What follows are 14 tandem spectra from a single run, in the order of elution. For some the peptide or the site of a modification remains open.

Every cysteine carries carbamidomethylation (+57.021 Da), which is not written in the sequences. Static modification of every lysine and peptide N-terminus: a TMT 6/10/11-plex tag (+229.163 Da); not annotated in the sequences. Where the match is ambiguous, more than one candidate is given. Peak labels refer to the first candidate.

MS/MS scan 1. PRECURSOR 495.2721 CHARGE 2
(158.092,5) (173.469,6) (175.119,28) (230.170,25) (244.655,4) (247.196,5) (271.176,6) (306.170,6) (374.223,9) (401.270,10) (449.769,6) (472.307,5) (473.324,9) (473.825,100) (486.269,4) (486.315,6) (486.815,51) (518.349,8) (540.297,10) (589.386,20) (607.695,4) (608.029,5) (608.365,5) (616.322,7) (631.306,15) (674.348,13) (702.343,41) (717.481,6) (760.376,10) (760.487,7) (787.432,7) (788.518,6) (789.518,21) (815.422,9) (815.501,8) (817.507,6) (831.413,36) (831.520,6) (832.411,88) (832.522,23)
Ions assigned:
mz,ion
175.119,y_1 +R
616.322,y_5
374.223,b_2 +GS
631.306,b_4 +PC
702.343,b_5 +A
815.422,b_6 +I
158.092,y_1-NH3
271.176,y_2-NH3
674.348,a_5
787.432,a_6
486.269,parent-H2O(2+)
230.170,tag ion
Peptide call: GSPCAIR (good, 95%)
Precursor mass error: -3.1 ppm | Backbone bonds with an ion: 4 of 6

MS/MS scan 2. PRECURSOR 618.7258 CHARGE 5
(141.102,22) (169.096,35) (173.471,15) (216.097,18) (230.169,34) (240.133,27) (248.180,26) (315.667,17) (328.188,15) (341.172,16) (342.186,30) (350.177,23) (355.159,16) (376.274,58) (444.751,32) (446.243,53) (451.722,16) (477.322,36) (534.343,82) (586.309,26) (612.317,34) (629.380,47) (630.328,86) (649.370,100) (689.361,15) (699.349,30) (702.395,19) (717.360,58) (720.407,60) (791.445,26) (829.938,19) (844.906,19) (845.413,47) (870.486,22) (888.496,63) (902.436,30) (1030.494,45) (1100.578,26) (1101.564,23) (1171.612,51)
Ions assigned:
mz,ion
376.274,y_1 +K
477.322,y_2 +T
534.343,y_3 +G
649.370,y_4 +N(+0.98)
720.407,y_5 +A
791.445,y_6 +A
888.496,y_7 +P
444.751,y_7(2+)
446.243,b_2 +ES
630.328,b_4 +PS
717.360,b_5 +S
845.413,b_6 +Q
902.436,b_7 +G
1030.494,b_8 +Q
829.938,b_12(2+)
702.395,y_5-H2O
870.486,y_7-H2O
1100.578,y_10-NH3
612.317,b_4-H2O
699.349,b_5-H2O
689.361,a_5
141.102,int AP-CO
169.096,int AP
216.097,int SQ
240.133,int AAP
355.159,int PAAN(+0.98)
629.380,int PSSK
230.169,tag ion
Peptide call: ESPSSQGQPSSKPDTSAAPAAN(+0.98)GTK isolated at M+1 (good, 90%)
Backbone bonds with an ion: 14 of 24

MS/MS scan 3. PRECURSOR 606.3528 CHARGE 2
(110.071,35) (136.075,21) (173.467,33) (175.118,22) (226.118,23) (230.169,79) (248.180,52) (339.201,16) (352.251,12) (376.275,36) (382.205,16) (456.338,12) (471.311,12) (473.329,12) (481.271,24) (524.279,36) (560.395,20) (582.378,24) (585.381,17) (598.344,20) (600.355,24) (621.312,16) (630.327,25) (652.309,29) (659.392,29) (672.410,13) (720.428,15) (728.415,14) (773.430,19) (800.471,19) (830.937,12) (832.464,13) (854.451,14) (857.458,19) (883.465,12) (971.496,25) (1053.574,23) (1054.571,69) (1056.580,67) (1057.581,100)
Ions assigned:
mz,ion
376.275,y_1 +K
560.395,y_3 +IA
883.465,y_6 +GE(+21.98)D
652.309,b_4
230.169,tag ion
Peptide call: VGEDIAK + a sodium ion in place of a proton (+21.982 Da) (site open) (speculative, 30%)

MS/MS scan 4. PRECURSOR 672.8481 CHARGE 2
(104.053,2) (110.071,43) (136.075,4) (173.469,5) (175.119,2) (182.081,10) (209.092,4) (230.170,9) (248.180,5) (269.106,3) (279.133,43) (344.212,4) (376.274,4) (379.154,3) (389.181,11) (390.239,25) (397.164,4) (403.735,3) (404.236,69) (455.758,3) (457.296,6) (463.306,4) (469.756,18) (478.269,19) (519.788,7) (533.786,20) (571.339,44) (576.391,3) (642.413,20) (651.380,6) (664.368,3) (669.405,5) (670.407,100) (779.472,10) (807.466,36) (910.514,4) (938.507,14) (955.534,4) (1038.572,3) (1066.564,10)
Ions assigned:
mz,ion
182.081,y_1 +Y
279.133,y_2 +P
344.212,b_1 +N
457.296,b_2 +L
571.339,b_3 +N
670.407,b_4 +V
807.466,b_5 +H
404.236,b_5(2+)
938.507,b_6 +M
469.756,b_6(2+)
1066.564,b_7 +Q
533.786,b_7(2+)
389.181,y_3-H2O
642.413,a_4
779.472,a_5
910.514,a_6
1038.572,a_7
269.106,int HM
397.164,int HMQ
104.053,imm(M)
110.071,imm(H)
136.075,imm(Y)
230.170,tag ion
Peptide call: NLNVHMQPY (firm, 99%)
Precursor mass error: -3.2 ppm | Backbone bonds with an ion: 8 of 8

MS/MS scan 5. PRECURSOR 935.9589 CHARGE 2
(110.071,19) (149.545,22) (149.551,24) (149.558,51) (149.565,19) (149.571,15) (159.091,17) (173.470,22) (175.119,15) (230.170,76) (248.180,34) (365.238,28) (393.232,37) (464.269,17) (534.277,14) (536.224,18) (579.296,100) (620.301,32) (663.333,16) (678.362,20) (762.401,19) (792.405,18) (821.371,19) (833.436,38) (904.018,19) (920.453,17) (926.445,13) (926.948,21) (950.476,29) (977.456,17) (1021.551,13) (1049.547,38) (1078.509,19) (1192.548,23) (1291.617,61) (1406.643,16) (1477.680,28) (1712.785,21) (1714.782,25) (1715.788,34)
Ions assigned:
mz,ion
175.119,y_1 +R
536.224,y_5
821.371,y_7 +WV
977.456,y_9 +GV
1078.509,y_10 +T
1192.548,y_11 +N
1291.617,y_12 +V
1406.643,y_13 +D
1477.680,y_14 +A
393.232,b_1 +Y
464.269,b_2 +A
579.296,b_3 +D
678.362,b_4 +V
792.405,b_5 +N
950.476,b_7 +TG
1049.547,b_8 +V
365.238,a_1
1021.551,a_8
926.445,parent-H2O(2+)
926.948,parent-NH3(2+)
159.091,imm(W)
230.170,tag ion
Peptide call: YADVNTGVWVGSGCR isolated at M+1 (firm, 99%)
Backbone bonds with an ion: 10 of 14

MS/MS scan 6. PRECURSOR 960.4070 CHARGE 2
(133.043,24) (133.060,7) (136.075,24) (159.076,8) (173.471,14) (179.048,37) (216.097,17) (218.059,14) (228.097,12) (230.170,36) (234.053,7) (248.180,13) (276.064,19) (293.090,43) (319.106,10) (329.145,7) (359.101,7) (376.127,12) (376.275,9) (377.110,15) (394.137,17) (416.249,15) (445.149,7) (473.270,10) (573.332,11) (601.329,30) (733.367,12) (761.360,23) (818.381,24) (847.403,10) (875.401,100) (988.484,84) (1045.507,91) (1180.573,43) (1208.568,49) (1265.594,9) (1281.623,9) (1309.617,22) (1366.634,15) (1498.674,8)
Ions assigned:
mz,ion
179.048,y_1 +C
293.090,y_2 +N
394.137,y_3 +T
416.249,b_1 +W
473.270,b_2 +G
601.329,b_3 +Q
761.360,b_4 +C
818.381,b_5 +G
875.401,b_6 +G
988.484,b_7 +I
1045.507,b_8 +G
1208.568,b_9 +Y
1309.617,b_10 +T
1366.634,b_11 +G
276.064,y_2-NH3
376.127,y_3-H2O
377.110,y_3-NH3
573.332,a_3
733.367,a_4
847.403,a_6
1180.573,a_9
1281.623,a_10
159.076,int TG
216.097,int TN
218.059,int CG
319.106,int TGC
133.043,imm(C(cam))
136.075,imm(Y)
230.170,tag ion
Peptide call: WGQCGGIGYTGCTNC (firm, 99%)
Precursor mass error: +1.6 ppm | Backbone bonds with an ion: 14 of 14

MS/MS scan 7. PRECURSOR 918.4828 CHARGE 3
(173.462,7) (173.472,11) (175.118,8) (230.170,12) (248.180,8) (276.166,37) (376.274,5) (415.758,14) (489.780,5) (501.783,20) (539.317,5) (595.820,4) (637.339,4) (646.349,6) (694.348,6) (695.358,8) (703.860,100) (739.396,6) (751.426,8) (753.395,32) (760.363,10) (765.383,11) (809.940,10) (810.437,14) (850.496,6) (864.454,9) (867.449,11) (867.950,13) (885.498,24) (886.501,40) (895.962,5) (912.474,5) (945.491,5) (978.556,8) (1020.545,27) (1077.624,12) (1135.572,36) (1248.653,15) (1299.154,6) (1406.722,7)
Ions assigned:
mz,ion
175.118,y_1 +R
276.166,y_2 +T
694.348,y_6
765.383,y_7 +A
864.454,y_8 +V
1020.545,y_10 +GV
1135.572,y_11 +N(+0.98)
1248.653,y_12 +I
415.758,b_3(2+) +KQD
501.783,b_5(2+) +GD
595.820,b_7(2+) +ST
646.349,b_8(2+) +T
1406.722,b_9 +D
703.860,b_9(2+)
753.395,b_10(2+) +V
809.940,b_11(2+) +I
867.449,b_12(2+) +N(+0.98)
895.962,b_13(2+) +G
945.491,b_14(2+) +V
912.474,parent-H2O(3+)
230.170,tag ion
810.437,b_11(2+) isotope
867.950,b_12(2+) isotope
Peptide call: KQDGDSTTDVIN(+0.98)GVVAGVFDTR (firm, 99%)
Precursor mass error: -0.7 ppm | Backbone bonds with an ion: 14 of 21

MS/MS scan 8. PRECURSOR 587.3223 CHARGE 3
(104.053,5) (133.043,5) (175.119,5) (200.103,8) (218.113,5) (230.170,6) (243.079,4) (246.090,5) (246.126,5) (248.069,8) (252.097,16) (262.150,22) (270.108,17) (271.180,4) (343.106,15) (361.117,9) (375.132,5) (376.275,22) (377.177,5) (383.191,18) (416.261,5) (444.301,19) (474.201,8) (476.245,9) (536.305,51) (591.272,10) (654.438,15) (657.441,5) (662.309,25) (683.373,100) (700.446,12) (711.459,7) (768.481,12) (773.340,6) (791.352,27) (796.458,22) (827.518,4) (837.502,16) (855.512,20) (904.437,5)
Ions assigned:
mz,ion
175.119,y_1 +R
262.150,y_2 +S
377.177,y_3 +D
476.245,y_4 +V
591.272,y_5 +D
662.309,y_6 +A
791.352,y_7 +E
904.437,y_8 +L
444.301,b_2 +LT
654.438,b_4 +PL
711.459,b_5 +G
768.481,b_6 +G
855.512,b_7 +S
773.340,y_7-H2O
837.502,b_7-H2O
827.518,a_7
230.170,tag ion
Peptide call: LTPLGGSLEADVDSR isolated at M+1 (good, 90%)
Backbone bonds with an ion: 12 of 14

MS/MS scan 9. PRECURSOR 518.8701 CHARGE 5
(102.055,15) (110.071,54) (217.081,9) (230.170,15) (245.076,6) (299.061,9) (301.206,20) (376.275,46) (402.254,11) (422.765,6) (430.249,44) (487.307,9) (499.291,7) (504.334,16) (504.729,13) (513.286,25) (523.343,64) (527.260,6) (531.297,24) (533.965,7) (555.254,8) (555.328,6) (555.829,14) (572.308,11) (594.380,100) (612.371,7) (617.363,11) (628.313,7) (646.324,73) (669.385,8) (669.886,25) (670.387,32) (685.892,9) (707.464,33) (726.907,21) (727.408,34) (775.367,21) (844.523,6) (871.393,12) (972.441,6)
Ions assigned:
mz,ion
376.275,y_1 +K
523.343,y_2 +F
594.380,y_3 +A
707.464,y_4 +L
844.523,y_5 +H
422.765,y_5(2+)
617.363,y_8(2+) +FLE
685.892,y_9(2+) +H
533.965,y_12(3+) +GTA
572.308,y_13(3+) +N(+0.98)
301.206,b_1 +A
430.249,b_2 +E
531.297,b_3 +T
646.324,b_4 +D
775.367,b_5 +E
513.286,b_3-H2O
628.313,b_4-H2O
402.254,a_2
217.081,int TD
245.076,int DE
527.260,int HFLE
102.055,imm(E)
110.071,imm(H)
230.170,tag ion
Peptide call: AETDETN(+0.98)GTAHFLEHLAFK (tentative, 55%); or AETDETNGTAHFLEHLAFK isolated at M+1 (speculative, 35%)
The 1 Da shift has two readings: isotope or deamidation.

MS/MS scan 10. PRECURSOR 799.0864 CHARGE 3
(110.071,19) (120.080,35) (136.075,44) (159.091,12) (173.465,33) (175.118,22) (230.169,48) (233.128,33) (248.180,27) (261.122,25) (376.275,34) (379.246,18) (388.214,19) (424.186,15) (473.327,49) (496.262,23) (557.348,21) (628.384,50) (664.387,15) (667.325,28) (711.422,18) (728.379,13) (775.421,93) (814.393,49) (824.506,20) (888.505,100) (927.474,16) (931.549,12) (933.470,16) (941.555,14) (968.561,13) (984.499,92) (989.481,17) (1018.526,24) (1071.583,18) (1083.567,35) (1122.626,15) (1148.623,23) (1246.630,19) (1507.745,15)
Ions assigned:
mz,ion
175.118,y_1 +R
496.262,y_4 +PHS
667.325,y_6 +GN
814.393,y_7 +F
927.474,y_8 +I
984.499,y_9 +G
1083.567,y_10 +V
1246.630,y_11 +Y
557.348,b_3 +VLD
628.384,b_4 +A
775.421,b_5 +M(+15.99)
888.505,b_6 +L
1148.623,b_8 +PY
711.422,b_5-CH4SO
824.506,b_6-CH4SO
233.128,int PY-CO
261.122,int PY
424.186,int PYY
110.071,imm(H)
120.080,imm(F)
136.075,imm(Y)
230.169,tag ion
Peptide call: VLDAM(+15.99)LPYYVGIFGNPHSR isolated at M+1 (firm, 99%)
Backbone bonds with an ion: 12 of 18

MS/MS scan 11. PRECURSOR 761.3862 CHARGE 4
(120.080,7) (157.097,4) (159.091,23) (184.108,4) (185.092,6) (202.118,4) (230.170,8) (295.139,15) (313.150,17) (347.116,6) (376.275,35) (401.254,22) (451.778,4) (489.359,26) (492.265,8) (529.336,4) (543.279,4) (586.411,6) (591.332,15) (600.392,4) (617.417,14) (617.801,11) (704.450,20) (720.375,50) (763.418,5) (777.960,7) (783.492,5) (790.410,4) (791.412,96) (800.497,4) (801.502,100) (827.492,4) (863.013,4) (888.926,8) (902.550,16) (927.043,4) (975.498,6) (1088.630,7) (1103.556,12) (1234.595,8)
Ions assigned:
mz,ion
376.275,y_1 +K
489.359,y_2 +L
617.417,y_3 +Q
704.450,y_4 +S
801.502,y_5 +P
401.254,y_5(2+)
902.550,y_6 +T
451.778,y_6(2+)
1088.630,y_7 +W
492.265,b_2 +DF
591.332,b_3 +V
720.375,b_4 +E
791.412,b_5 +A
975.498,b_7 +PS
1103.556,b_8 +Q
1234.595,b_9 +M
600.392,y_3-NH3
783.492,y_5-H2O
763.418,a_5
157.097,int PS-CO
185.092,int PS
295.139,int PSQ-H2O
313.150,int PSQ
347.116,int CW
120.080,imm(F)
159.091,imm(W)
230.170,tag ion
Peptide call: DFVEAPSQMLENW(+15.99)CWTPSQLK isolated at M+2 (tentative, 55%); or DFVEAPSQMLENWCW(+15.99)TPSQLK isolated at M+2 (speculative, 20%); or DFVEAPSQM(+15.99)LENWCWTPSQLK isolated at M+2 (speculative, 10%)
Positional isomers that this scan does not fully resolve.

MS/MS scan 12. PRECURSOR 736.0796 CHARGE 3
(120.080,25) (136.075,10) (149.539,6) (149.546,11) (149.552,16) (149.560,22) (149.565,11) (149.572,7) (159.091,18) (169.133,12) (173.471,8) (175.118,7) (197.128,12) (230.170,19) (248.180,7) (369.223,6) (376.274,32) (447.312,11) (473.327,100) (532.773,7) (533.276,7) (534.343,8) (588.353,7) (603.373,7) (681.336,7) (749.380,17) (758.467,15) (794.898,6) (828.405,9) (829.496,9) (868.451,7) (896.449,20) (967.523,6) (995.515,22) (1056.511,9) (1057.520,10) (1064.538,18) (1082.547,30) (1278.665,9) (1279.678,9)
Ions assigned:
mz,ion
376.274,y_1 +K
473.327,y_2 +P
588.353,y_3 +D
829.496,y_6 +AGL
749.380,b_4
896.449,b_5 +F
995.515,b_6 +V
1082.547,b_7 +S
1278.665,b_9 +PV
1064.538,b_7-H2O
868.451,a_5
967.523,a_6
169.133,int PV-CO
197.128,int PV
120.080,imm(F)
159.091,imm(W)
230.170,tag ion
1279.678,b_9 isotope
Peptide call: FGPW(+31.99)FVSPVVAGLDPK (good, 85%)
Precursor mass error: -3.2 ppm | Backbone bonds with an ion: 9 of 15

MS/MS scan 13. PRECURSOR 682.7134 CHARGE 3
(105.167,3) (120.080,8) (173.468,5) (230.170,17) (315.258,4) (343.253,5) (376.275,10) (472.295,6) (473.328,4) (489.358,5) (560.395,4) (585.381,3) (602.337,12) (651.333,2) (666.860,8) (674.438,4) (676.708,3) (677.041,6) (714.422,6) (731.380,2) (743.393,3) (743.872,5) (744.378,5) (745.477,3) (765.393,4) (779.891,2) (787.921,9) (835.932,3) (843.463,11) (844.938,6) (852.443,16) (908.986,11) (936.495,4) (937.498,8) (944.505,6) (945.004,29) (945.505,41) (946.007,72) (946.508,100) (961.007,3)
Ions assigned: no ion series assigned
Peptide call: no confident match

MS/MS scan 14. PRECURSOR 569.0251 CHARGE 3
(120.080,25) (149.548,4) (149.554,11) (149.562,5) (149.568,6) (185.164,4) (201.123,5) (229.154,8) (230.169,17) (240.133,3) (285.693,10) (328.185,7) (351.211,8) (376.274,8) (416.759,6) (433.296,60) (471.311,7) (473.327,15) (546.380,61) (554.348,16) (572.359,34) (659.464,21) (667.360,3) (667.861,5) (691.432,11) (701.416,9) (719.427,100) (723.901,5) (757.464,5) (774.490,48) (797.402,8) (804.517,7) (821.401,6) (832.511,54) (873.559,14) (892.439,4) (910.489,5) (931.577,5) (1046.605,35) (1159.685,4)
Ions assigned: no ion series assigned
Peptide call: no confident match

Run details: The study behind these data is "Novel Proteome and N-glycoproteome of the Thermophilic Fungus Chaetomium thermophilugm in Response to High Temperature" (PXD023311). The sample material stems from Thermochaetoides thermophila. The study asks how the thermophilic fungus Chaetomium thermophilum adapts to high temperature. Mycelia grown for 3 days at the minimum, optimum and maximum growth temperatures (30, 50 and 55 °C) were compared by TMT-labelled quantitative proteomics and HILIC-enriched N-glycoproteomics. Sample details: strain: CGMCC 3.17990; material: mycelium; medium: CCM medium; time: 3 days growth; temperature: 30, 50 and 55 °C mixed in one TMT set; fraction: 10. Proteins were proteolysed with trypsin. The spectra come from Q Exactive Plus, and fragmentation was by HCD.